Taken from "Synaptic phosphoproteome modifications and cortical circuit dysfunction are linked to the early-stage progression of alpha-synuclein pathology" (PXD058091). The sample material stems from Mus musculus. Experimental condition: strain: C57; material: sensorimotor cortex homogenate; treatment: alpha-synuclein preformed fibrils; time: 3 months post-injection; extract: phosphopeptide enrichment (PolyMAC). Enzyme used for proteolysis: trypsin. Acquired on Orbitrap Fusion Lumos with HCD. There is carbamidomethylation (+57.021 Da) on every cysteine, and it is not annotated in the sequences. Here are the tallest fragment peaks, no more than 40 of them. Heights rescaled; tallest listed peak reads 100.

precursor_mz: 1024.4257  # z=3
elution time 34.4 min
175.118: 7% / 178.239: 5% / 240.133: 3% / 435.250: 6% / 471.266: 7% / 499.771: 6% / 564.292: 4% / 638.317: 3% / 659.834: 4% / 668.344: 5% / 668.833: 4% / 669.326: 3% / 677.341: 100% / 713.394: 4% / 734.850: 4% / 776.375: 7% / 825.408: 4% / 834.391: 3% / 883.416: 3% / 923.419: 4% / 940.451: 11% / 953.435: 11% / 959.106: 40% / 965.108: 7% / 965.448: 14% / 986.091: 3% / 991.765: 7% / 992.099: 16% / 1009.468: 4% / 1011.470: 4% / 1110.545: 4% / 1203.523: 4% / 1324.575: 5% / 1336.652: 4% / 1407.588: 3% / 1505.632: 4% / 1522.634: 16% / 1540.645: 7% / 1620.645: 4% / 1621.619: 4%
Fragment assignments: 175.12: y1 +R | 471.27: y5 | 713.39: y7 +IE | 435.25: y8^2 +R | 499.77: y9^2 +E | 564.29: y10^2 +E | 677.34: y12^2 +PE | 734.85: y13^2 +D | 940.45: b10 | 1110.55: y10-17 | 1336.65: y12-17 | 668.83: y12-17^2 | 776.38: y14-98^2 | 923.42: b10-17 | 1009.47: b11-98 | 1324.58: b14-98 | 991.77: p-98^3 | 992.10: p-98^3 isotope
Match: RGPAETAAADS(ph)EADT(ph)DPEEERIEAGPAR
P(correct): 90%
PTMs: phosphorylation on S11 and phosphorylation on T15
Molecular formula: C117H189N37O56P2
Calculated monoisotopic mass: 3070.2554 Da
Precursor error: -0.0 ppm
Cleavages seen: 9 of 27
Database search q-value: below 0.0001
Protein: F-box only protein 31 (Fbxo31, Q3TQF0)
Protein positions: 23-50
Protein's organism: Mus musculus
Order taken from the database: R1-D10, S11-T15, P17-E18, I22-E23, A24-A27